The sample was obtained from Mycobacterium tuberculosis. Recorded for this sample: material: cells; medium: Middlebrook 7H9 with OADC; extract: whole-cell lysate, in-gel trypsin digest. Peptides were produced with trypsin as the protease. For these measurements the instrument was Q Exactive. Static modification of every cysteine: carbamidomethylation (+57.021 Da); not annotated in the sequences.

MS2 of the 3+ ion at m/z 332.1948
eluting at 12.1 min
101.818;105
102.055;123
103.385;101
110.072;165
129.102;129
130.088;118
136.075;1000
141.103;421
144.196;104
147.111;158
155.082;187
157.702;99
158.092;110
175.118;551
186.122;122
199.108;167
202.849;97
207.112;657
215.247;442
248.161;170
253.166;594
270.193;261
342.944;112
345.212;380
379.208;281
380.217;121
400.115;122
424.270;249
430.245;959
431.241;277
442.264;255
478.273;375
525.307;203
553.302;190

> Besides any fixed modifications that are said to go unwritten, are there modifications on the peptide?
No, nothing to report.

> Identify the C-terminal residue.
That is lysine (K).

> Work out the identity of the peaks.
253.17 b2-17
175.12 b3-18^2
345.21 y3
270.19 b2
442.26 y4
424.27 b4
553.30 b5
248.16 y2
147.11 y1
129.10 y1-18
102.06 imm E
130.09 y1-17

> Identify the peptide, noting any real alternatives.
LRPGEPPTK 99%

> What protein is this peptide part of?
DNA-directed RNA polymerase subunit beta (rpoB, P9WGY9), residues 281 to 289.

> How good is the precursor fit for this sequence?
m/z calculated: 332.1942. Resulting error: +1.8 ppm.

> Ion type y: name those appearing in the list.
y1, y2, y3 and y4.

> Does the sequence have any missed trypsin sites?
There are none.